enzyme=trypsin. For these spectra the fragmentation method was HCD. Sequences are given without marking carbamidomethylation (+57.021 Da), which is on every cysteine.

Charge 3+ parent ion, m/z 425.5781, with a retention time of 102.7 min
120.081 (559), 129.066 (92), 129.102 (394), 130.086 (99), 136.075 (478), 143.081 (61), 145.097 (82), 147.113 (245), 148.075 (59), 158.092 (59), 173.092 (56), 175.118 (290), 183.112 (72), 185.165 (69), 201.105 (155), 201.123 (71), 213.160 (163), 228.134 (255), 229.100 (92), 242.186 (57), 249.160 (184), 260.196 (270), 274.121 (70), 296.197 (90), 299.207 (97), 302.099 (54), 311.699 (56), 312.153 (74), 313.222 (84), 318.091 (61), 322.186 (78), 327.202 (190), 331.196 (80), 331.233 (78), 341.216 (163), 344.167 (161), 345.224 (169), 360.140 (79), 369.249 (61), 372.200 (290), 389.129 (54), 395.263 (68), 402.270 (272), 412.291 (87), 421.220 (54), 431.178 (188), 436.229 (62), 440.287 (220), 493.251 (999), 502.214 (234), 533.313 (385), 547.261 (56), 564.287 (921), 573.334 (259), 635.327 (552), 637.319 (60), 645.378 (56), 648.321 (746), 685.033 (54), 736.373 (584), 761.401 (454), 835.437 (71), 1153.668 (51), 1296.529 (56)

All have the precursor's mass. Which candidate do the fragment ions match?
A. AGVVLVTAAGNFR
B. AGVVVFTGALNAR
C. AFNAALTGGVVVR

AGVVLVTAAGNFR, labeled A. For the b and y ions, the match counts are 12 for A, 5 for B and 1 for C.

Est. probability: 99%
Interpreted peaks:
120.08: immonium F
129.07: b2
143.08: internal AA
145.10: internal TA-CO
158.09: y1-NH3
173.09: internal TA
175.12: y1
183.11: internal VT-H2O
185.17: internal VL-CO
201.12: internal VT
213.16: internal VL
228.13: b3
299.21: a4
322.19: y2
327.20: b4
369.25: internal GVVL
412.29: a5
436.23: y3
440.29: b5
493.25: y4
547.26: y5-NH3
564.29: y5
635.33: y6
736.37: y7
835.44: y8